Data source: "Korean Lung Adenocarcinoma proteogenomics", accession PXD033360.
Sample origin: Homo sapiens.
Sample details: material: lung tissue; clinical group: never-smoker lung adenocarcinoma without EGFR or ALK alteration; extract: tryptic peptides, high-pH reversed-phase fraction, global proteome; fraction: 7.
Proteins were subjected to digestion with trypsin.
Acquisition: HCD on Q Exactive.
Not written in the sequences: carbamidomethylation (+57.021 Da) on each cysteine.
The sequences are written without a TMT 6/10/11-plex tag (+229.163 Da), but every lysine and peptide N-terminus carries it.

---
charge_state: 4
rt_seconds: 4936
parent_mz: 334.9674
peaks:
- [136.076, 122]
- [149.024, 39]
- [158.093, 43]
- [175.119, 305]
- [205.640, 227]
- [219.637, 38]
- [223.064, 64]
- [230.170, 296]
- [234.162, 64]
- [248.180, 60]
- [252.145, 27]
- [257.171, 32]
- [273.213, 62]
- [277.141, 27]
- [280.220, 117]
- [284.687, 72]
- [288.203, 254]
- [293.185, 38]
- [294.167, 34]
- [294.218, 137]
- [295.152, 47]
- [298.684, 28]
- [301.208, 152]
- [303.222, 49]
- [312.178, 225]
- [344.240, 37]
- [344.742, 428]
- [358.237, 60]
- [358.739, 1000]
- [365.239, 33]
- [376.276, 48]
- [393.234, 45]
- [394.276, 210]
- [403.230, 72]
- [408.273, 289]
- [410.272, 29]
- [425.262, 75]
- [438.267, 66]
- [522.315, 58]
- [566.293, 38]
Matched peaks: {"y1": 175.119, "y2": 312.178, "y3": 425.262, "y4": 522.315, "b1++": 294.218, "b2++": 358.739, "b3++": 408.273, "y1-NH3": 158.093, "y2-H2O": 294.167, "y2-NH3": 295.152, "intact tag": 230.170}
Top candidate: KEVPIHR
Chance of being right: 0.99
PTMs: only the fixed ones
Formula: C55[13C]8H107N15[15N]2O14
Calculated monoisotopic mass: 1335.8392 Da
Precursor error: +0.9 ppm
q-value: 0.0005
Protein match: Staphylococcal nuclease domain-containing protein 1 (SND1, Q7KZF4)
Residues: 497-503
Organism: Homo sapiens